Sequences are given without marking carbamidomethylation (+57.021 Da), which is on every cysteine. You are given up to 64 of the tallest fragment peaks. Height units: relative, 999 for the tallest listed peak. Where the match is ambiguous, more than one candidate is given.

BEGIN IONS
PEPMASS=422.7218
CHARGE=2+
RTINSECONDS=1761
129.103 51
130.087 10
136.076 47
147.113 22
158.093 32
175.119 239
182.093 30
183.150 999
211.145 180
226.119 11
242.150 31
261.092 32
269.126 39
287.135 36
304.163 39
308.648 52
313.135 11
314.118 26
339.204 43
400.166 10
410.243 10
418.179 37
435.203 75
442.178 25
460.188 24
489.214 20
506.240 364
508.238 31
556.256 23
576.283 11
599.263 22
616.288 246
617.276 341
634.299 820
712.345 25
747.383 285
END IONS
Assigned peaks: 175.119 is y1 +R, 304.163 is y2 +E, 435.203 is y3 +M, 506.240 is y4 +A, 634.299 is y5 +Q, 747.383 is y6 +I, 211.145 is b2 +PI, 339.204 is b3 +Q, 410.243 is b4 +A, 158.093 is y1-NH3, 287.135 is y2-NH3, 418.179 is y3-NH3, 489.214 is y4-NH3, 616.288 is y5-H2O, 617.276 is y5-NH3, 308.648 is y5-H2O 2+, 183.150 is a2, 242.150 is internal-IQ, 261.092 is internal-ME, 460.188 is internal-QAME
Best match: PIQAMER
Probability correct: 99%
Modifications: none
Formula: C35H61N11O11S
Monoisotopic mass: 843.4273 Da
Share of listed intensity explained: 91%
Backbone bonds with an ion: 6 of 6
Protein match: Beta-1,3-N-acetylglucosaminyltransferase lunatic fringe (LFNG, Q8NES3)
Protein positions: 233-239
Measured neutral mass: 843.429 Da
Stretches of unproven order: none

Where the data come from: The sample was sourced from Homo sapiens. Proteins were cut into peptides with trypsin. Ion dissociation was performed by HCD.